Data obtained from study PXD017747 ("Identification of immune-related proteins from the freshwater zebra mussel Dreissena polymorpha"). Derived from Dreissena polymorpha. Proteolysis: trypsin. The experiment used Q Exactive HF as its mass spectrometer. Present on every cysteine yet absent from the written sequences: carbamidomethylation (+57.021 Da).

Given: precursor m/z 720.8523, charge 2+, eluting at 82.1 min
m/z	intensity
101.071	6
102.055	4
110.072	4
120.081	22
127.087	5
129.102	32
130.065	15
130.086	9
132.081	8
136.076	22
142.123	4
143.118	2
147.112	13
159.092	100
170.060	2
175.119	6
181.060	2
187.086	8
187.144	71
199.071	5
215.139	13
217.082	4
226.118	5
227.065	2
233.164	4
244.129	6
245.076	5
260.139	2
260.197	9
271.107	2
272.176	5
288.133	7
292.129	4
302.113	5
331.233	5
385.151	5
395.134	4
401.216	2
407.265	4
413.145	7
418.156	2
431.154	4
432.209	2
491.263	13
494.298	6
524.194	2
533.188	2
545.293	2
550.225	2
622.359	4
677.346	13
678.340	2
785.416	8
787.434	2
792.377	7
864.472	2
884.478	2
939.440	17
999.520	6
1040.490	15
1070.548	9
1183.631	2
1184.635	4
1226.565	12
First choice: TIWTFDWCALK (0.99)
Mods: only the fixed ones
Chemical formula: C69H97N15O17S
Calculated monoisotopic mass: 1439.6908 Da
Precursor mass error: -0.5 ppm
Explained intensity: 63%
Backbone bonds with an ion: 9 of 10
From protein: Uncharacterized protein (DPMN_162994, A0A9D4EVX8)
Fragment annotation: F immonium (120.081), y1-H2O (129.102), y1-NH3 (130.086), y1 (147.112), W immonium (159.092), a2 (187.144), b2 (215.139), internal WT-CO (260.139), y2 (260.197), internal WT (288.133), internal DW (302.113), y3 (331.233), b3 (401.216), internal WCA (418.156), y4 (491.263), internal WTFD (550.225), y5 (677.346), y6 (792.377), y7 (939.440), y8 (1040.490), y9 (1226.565)